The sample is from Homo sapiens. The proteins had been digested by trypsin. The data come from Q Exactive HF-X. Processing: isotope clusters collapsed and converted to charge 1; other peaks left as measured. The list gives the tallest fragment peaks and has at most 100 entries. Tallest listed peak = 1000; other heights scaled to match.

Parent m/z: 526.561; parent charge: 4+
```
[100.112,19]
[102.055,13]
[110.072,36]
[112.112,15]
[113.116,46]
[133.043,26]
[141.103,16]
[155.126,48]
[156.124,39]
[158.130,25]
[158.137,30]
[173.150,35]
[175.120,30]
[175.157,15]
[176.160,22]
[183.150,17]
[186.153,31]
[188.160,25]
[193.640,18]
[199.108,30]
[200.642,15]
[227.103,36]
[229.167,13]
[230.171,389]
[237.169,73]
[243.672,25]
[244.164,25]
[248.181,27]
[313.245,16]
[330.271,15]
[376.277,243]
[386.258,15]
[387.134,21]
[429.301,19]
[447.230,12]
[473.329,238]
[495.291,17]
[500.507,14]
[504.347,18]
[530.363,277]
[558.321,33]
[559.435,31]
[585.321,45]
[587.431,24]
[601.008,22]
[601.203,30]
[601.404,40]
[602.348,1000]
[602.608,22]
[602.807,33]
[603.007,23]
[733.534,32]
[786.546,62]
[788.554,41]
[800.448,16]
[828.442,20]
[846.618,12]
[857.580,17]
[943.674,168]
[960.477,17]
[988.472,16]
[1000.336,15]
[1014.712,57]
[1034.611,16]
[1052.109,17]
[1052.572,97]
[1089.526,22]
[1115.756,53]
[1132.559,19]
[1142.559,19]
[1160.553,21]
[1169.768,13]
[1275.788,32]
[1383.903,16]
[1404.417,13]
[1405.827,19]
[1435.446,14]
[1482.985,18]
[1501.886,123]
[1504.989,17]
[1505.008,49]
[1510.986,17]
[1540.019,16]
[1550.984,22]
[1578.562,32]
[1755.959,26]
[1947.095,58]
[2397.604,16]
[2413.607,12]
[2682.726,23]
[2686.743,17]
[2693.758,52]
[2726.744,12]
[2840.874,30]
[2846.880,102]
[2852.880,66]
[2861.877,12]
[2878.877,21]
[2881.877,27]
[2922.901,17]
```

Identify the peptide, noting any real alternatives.
[+229.1629]-RTDPEC[+57.0215]TAPIK[+229.1629]K[+229.1629], 99%

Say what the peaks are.
602.348 b3
230.171 whole tag
376.277 y1
943.674 y4
1501.886 y9
1014.712 y5
1115.756 y6
585.321 b3-17
733.534 y2
1275.788 y7
133.043 imm. C(cam)
244.164 b2(2+)
1089.526 b7
1160.553 b8
387.134 internal-PEC[+57.0215]
828.442 b5
1132.559 a8
1142.559 b8-18
193.640 b1(2+)
960.477 a6
1052.109 parent(2+)
800.448 y10-17(2+)
988.472 b6
102.055 imm. E
846.618 y3

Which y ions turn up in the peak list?
y1, y2, y3, y4, y5, y6, y7 and y9.

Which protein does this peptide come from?
Cap-specific mRNA (nucleoside-2'-O-)-methyltransferase 1 (CMTR1, Q8N1G2), residues 4 to 15.

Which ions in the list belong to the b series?
b1, b2, b3, b5, b6, b7 and b8.